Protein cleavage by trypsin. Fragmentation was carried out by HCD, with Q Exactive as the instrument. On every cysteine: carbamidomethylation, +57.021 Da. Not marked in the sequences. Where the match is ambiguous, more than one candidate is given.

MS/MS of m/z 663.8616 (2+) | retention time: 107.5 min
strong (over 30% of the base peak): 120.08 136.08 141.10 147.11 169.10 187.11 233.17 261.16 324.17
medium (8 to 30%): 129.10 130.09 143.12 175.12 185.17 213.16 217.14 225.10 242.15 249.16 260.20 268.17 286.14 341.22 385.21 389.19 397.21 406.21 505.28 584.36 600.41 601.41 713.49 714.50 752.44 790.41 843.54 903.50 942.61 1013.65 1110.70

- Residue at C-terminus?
  K, that is, lysine.

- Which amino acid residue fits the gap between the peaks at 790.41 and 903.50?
  Taking the difference yields 113.09, in agreement with leucine or isoleucine (L/I), residue mass 113.08.

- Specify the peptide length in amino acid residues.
  It has 11 residues.

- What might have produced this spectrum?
  #1 IFYIGDIVQMK - 0.99

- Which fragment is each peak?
    147.11 y1
  406.21 y3
  505.28 y4
  790.41 y7
  903.50 y8
  261.16 b2
  129.10 y1-H2O
  130.09 y1-NH3
  389.19 y3-NH3
  233.17 a2
  286.14 internal IGD
  341.22 internal IVQ
  385.21 internal GDIV
  120.08 Imm-F
  136.08 Imm-Y